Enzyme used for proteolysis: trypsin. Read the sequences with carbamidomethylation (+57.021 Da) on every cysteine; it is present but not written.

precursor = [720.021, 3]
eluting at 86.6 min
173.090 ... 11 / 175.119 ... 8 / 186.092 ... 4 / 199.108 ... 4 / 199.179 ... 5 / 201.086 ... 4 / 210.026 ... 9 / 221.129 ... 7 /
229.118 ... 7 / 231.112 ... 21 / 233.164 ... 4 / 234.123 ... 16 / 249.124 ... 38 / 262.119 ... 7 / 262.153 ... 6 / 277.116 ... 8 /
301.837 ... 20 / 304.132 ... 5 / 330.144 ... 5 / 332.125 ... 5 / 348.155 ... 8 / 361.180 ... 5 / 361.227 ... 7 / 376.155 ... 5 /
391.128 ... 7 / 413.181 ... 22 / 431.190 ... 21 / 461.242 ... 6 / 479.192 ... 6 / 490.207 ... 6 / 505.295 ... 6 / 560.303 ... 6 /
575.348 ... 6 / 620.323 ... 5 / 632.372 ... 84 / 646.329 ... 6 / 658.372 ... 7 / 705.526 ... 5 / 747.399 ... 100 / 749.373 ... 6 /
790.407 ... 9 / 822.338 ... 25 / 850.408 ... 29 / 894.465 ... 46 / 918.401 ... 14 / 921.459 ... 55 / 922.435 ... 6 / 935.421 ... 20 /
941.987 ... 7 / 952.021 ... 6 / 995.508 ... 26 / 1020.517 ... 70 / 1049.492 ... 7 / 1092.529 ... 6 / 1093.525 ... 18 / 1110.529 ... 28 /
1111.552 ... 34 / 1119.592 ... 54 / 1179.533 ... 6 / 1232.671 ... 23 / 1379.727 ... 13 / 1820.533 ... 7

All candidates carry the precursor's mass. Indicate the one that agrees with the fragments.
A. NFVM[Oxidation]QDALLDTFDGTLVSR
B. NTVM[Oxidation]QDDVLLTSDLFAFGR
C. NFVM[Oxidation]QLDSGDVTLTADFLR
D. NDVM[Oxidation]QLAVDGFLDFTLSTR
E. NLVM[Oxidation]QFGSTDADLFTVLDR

A, i.e. NFVM[Oxidation]QDALLDTFDGTLVSR.

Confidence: 99%
Fragment matches: y7 (747.399), y6 (632.372), y8 (894.465), internal-TF (249.124), y10 (1110.529), y9 (995.508), b7 (822.338), internal-TF-H2O (231.112), b8 (935.421), y10-NH3 (1093.525), a2 (234.123), b8-NH3 (918.401), y1 (175.119), internal-TF-CO (221.129), internal-LD (229.118), b2 (262.119), y3 (361.227), internal-M[Oxidation]QD (391.128), y2 (262.153), y10-H2O (1092.529), y5 (575.348), b4-H2O (490.207), b3 (361.180)
Another precursor seems to contribute: EFATMAEFIVVATEDTEKK/3 at m/z 720.36, with b2 (277.116), b3 (348.155), y4 (505.295), y5 (620.323), y7 (850.408), y9 (1020.517), y10 (1119.592), y11 (1232.671)